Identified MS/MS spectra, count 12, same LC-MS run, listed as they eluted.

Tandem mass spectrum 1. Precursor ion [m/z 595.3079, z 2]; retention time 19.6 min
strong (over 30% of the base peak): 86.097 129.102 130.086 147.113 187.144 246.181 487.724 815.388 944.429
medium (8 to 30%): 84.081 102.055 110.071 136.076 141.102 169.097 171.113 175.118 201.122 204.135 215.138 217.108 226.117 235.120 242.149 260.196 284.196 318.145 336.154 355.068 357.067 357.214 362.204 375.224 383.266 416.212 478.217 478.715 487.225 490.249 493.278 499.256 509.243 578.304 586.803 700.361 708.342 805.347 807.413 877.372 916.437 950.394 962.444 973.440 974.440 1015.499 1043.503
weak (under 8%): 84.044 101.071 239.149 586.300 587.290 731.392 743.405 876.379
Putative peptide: VRDLTDDEVK - 90%
Modified residues: none
Formula: C49H84N14O20
Intensity explained: 48%
Order not fixed by the main ion series: V1-D6
Annotated peaks:
147.113 y1+
246.181 y2+
375.224 y3+
490.249 y4+
700.361 b6+
815.388 b7+
944.429 b8+
1043.503 b9+
129.102 y1-H2O+
130.086 y1-NH3+
357.214 y3-H2O+
239.149 b2-NH3+
916.437 a8+
1015.499 a9+
586.300 prec-H2O++
84.044 imm E-H2O
84.081 imm K-NH3
86.097 imm L/I
102.055 imm E

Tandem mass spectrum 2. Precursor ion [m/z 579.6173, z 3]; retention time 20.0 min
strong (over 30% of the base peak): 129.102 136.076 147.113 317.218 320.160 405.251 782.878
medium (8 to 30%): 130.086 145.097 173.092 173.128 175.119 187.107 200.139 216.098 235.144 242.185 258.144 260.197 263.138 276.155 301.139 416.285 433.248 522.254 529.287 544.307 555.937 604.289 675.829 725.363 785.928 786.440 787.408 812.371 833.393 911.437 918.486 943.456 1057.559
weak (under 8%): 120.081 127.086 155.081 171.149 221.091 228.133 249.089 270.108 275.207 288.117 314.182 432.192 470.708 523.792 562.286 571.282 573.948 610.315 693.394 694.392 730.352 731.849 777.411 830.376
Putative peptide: ATDVMKETEKVNDEK - 99%
Modified residues: none
Formula: C71H121N19O29S
Intensity explained: 39%
Order not fixed by the main ion series: K6-K10, V11-D13
Annotated peaks:
147.113 y1+
276.155 y2+
604.289 y5+
610.315 y10++
675.829 y11++
725.363 y12++
782.878 y13++
522.254 y13+++
833.393 y14++
555.937 y14+++
173.092 b2+
288.117 b3+
129.102 y1-H2O+
130.086 y1-NH3+
258.144 y2-H2O+
155.081 b2-H2O+
270.108 b3-H2O+
145.097 a2+
573.948 prec-NH3+++

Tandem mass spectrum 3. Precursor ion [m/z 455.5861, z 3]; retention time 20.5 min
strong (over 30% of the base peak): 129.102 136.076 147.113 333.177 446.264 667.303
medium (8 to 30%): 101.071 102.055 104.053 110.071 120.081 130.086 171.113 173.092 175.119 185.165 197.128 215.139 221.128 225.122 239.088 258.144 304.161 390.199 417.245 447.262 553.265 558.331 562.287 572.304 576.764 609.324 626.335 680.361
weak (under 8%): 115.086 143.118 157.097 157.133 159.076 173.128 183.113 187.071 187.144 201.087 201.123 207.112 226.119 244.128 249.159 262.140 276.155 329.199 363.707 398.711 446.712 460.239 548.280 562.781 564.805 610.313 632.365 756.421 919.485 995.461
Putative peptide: LKKDAEAYLGEK - 99%
Modified residues: none
Formula: C61H101N15O20
Intensity explained: 46%
Order not fixed by the main ion series: D4-E6
Annotated peaks:
147.113 y1+
276.155 y2+
333.177 y3+
446.264 y4+
609.324 y5+
680.361 y6+
995.461 y9+
562.287 y10++
626.335 y11++
756.421 b7+
919.485 b8+
460.239 b8++
129.102 y1-H2O+
130.086 y1-NH3+
258.144 y2-H2O+
102.055 imm E
136.076 imm Y

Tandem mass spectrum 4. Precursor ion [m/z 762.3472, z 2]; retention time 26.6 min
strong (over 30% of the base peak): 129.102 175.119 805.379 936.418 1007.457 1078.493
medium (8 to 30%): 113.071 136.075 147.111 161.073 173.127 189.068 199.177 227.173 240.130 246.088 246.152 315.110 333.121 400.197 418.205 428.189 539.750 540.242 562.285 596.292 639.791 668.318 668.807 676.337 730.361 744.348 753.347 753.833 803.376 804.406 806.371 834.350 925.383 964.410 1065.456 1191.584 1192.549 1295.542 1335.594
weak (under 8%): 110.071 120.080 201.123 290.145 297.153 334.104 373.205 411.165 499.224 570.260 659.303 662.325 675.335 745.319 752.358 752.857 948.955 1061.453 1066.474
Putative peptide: GMGSIAAMENGSKDR - 99%
Modified residues: none
Formula: C59H102N20O23S2
Intensity explained: 55%
Order not fixed by the main ion series: G1-M2, N10-K13
Annotated peaks:
175.119 y1+
290.145 y2+
676.337 y6+
805.379 y7+
936.418 y8+
1007.457 y9+
1078.493 y10+
539.750 y10++
1191.584 y11+
596.292 y11++
668.318 y13++
189.068 b2+
246.088 b3+
333.121 b4+
659.303 y6-NH3+
315.110 b4-H2O+
161.073 a2+
753.347 prec-H2O++
753.833 prec-NH3++
173.127 internal-SI-CO
201.123 internal-SI

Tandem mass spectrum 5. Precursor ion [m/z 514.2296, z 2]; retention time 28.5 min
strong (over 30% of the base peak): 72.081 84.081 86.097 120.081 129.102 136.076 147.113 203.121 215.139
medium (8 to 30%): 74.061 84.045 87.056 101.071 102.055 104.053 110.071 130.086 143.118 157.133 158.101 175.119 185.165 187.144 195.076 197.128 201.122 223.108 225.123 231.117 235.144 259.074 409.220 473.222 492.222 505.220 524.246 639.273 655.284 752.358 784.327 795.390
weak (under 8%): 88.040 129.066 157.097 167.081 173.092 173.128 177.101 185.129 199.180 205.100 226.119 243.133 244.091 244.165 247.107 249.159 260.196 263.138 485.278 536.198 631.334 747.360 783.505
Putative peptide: QM[Oxidation]LDDFSR - 99%
Modified residues: oxidation on M2
Formula: C42H66N12O16S
Intensity explained: 28%
Order not fixed by the main ion series: Q1-M2, F6-S7
Annotated peaks:
175.119 y1+
409.220 y3+
524.246 y4+
639.273 y5+
752.358 y6+
259.074 b2-NH3+
101.071 a1+
505.220 prec-H2O++
84.045 imm Q-NH3
86.097 imm L/I
88.040 imm D
104.053 imm M
120.081 imm F

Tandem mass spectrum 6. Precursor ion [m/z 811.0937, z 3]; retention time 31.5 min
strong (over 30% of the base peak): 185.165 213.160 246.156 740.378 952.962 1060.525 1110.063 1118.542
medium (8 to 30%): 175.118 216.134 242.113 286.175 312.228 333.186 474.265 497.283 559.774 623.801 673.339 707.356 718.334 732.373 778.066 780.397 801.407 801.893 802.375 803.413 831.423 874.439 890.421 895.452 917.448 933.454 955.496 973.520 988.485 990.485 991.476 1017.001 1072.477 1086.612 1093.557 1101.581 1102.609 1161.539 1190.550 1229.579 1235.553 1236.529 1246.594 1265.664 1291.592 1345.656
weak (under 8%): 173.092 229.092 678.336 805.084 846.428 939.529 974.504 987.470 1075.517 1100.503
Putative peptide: VIVSKDETTIVQGAGSKEDIDAR - 99%
Modified residues: none
Formula: C102H175N29O39
Intensity explained: 69%
Order not fixed by the main ion series: E7-T8, G13-A14, E18-D19, I20-D21
Annotated peaks:
175.118 y1+
246.156 y2+
474.265 y4+
718.334 y6+
846.428 y7+
933.454 y8+
990.485 y9+
1118.542 y11+
559.774 y11++
1246.594 y12+
623.801 y12++
1345.656 y13+
673.339 y13++
780.397 y15++
895.452 y17++
952.962 y18++
1017.001 y19++
1060.525 y20++
707.356 y20+++
1110.063 y21++
740.378 y21+++
778.066 y22+++
213.160 b2+
312.228 b3+
973.520 b9+
1086.612 b10+
1093.557 b21++
1229.579 y12-NH3+
955.496 b9-H2O+
185.165 a2+
805.084 prec-H2O+++
216.134 internal-SK

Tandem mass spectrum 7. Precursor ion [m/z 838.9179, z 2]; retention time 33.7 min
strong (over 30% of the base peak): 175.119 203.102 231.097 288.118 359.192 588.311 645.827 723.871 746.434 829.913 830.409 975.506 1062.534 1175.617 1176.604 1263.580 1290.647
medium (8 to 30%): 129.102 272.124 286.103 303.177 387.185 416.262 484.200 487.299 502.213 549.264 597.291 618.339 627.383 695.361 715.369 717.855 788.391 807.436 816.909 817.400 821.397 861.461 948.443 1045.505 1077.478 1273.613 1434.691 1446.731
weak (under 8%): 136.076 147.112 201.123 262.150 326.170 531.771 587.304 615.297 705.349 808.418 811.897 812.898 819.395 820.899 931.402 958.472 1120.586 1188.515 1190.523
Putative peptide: TEGVDLSNDKMALQR - 99%
Modified residues: none
Formula: C68H117N21O26S
Intensity explained: 75%
Order not fixed by the main ion series: none
Annotated peaks:
175.119 y1+
303.177 y2+
416.262 y3+
487.299 y4+
618.339 y5+
746.434 y6+
861.461 y7+
975.506 y8+
1062.534 y9+
531.771 y9++
1175.617 y10+
588.311 y10++
1290.647 y11+
645.827 y11++
695.361 y12++
1446.731 y13+
723.871 y13++
788.391 y14++
231.097 b2+
288.118 b3+
387.185 b4+
502.213 b5+
615.297 b6+
931.402 b9+
1190.523 b11+
958.472 y8-NH3+
1045.505 y9-NH3+
1273.613 y11-NH3+
484.200 b5-H2O+
597.291 b6-H2O+
203.102 a2+
359.192 a4+
587.304 a6+
829.913 prec-H2O++
830.409 prec-NH3++
201.123 internal-LS
272.124 internal-GVD

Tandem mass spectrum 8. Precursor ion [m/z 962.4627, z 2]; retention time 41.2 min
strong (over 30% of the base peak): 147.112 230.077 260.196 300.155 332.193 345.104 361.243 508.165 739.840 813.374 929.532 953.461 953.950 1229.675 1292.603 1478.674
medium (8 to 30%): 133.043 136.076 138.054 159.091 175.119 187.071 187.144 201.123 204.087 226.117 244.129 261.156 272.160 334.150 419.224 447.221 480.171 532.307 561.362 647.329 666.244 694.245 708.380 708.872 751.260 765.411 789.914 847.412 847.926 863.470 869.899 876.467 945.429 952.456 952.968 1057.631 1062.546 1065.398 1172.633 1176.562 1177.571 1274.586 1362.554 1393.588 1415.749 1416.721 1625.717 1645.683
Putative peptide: GELFWDNGETKDTVANK - 98%
Modified residues: none
Formula: C84H126N22O30
Intensity explained: 27%
Protein's organism: Homo sapiens
Order not fixed by the main ion series: G1-E2, W5-D6, G8-E9, T10-K11, T13-V14
Annotated peaks:
147.112 y1+
261.156 y2+
332.193 y3+
532.307 y5+
647.329 y6+
876.467 y8+
1062.546 y10+
1176.562 y11+
187.071 b2+
300.155 b3+
447.221 b4+
244.129 y2-NH3+
1274.586 y12-NH3+
272.160 a3+
953.461 prec-H2O++
953.950 prec-NH3++
159.091 imm W
Apparently also in the isolation window: NDDYWGDKPGVDTVTIK, charge 2, m/z 961.96; its peaks: b2+ 230.077, y2+ 260.196, b3+ 345.104, y3+ 361.243, b4+ 508.165, y5+ 561.362, b5+ 694.245, y9+ 929.532, y12+ 1229.675, b12+ 1362.554, y13+ 1415.749

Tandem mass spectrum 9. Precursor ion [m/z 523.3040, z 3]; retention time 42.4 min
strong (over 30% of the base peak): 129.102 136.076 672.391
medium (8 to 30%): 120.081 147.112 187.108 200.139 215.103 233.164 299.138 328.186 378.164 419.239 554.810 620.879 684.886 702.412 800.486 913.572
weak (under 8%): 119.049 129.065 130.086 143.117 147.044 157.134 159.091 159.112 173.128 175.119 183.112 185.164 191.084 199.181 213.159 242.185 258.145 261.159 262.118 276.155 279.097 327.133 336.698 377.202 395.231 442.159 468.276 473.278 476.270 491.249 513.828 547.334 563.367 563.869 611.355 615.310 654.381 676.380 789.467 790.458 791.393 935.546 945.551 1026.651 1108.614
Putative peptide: AKFIYGVLEKPFR - 99%
Modified residues: none
Formula: C77H118N18O17
Intensity explained: 35%
Order not fixed by the main ion series: A1-K2, G6-V7, P11-F12
Annotated peaks:
175.119 y1+
419.239 y3+
547.334 y4+
676.380 y5+
789.467 y6+
395.231 y6++
945.551 y8+
473.278 y8++
1108.614 y9+
554.810 y9++
611.355 y10++
684.886 y11++
200.139 b2+
183.112 b2-NH3+
120.081 imm F
136.076 imm Y

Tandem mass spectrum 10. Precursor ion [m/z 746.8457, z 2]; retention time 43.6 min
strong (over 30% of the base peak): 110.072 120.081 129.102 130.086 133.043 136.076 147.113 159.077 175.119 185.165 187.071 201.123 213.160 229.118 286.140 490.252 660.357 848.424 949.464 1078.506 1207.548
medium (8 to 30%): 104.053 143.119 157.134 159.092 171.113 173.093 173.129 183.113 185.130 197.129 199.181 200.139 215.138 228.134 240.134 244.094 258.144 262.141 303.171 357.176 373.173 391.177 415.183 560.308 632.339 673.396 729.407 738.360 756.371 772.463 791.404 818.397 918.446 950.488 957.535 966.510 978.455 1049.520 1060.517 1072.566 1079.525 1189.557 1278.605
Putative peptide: DAVEETGMGIVEDK - 99%
Modified residues: none
Formula: C61H101N15O26S
Intensity explained: 44%
Order not fixed by the main ion series: D1-A2, G9-I10
Annotated peaks:
147.113 y1+
262.141 y2+
391.177 y3+
490.252 y4+
660.357 y6+
791.404 y7+
848.424 y8+
949.464 y9+
1078.506 y10+
1207.548 y11+
187.071 b2+
286.140 b3+
415.183 b4+
129.102 y1-H2O+
130.086 y1-NH3+
373.173 y3-H2O+
1189.557 y11-H2O+
159.077 a2+
258.144 a3+
104.053 imm M

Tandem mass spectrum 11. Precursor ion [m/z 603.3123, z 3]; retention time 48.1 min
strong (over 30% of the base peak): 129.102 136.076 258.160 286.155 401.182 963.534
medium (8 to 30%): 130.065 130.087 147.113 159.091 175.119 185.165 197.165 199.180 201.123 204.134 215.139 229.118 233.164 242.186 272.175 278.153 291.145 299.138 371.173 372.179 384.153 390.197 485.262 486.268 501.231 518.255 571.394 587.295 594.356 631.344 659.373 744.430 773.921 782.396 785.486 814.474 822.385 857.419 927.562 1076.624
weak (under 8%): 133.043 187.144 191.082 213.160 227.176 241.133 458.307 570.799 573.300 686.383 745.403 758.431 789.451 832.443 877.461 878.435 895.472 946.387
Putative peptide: GGGFIDKM[Oxidation]IELLQADGK - 90%
Modified residues: oxidation on M8
Formula: C79H130N20O26S
Intensity explained: 24%
Order not fixed by the main ion series: G1-M8, I9-E10
Annotated peaks:
147.113 y1+
204.134 y2+
390.197 y4+
518.255 y5+
631.344 y6+
744.430 y7+
822.385 b8+
745.403 b14++
129.102 y1-H2O+
130.087 y1-NH3+
501.231 y5-NH3+
485.262 y9-NH3++

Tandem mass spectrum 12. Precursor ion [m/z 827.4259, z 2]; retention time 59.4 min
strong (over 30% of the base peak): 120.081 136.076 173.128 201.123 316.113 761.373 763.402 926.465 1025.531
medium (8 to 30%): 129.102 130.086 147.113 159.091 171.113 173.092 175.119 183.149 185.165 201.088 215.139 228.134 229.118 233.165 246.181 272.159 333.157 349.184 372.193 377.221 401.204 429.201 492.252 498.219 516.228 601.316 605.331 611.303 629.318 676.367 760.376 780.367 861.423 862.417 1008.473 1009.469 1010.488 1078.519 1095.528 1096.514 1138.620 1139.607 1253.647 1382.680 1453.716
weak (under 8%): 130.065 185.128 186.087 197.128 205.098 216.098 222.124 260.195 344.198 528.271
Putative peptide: SIAEDIVYSALDMVK - 99%
Modified residues: none
Formula: C73H120N16O25S
Intensity explained: 66%
Order not fixed by the main ion series: S1-I2
Annotated peaks:
147.113 y1+
246.181 y2+
377.221 y3+
492.252 y4+
605.331 y5+
676.367 y6+
763.402 y7+
926.465 y8+
1025.531 y9+
1138.620 y10+
1253.647 y11+
1382.680 y12+
1453.716 y13+
201.123 b2+
272.159 b3+
401.204 b4+
516.228 b5+
629.318 b6+
129.102 y1-H2O+
130.086 y1-NH3+
498.219 b5-H2O+
611.303 b6-H2O+
173.128 a2+
601.316 a6+
173.092 internal-AE-CO
185.128 internal-IA
201.088 internal-AE
229.118 internal-DI
316.113 internal-AED
429.201 internal-IAED
136.076 imm Y

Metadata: The protease used was trypsin.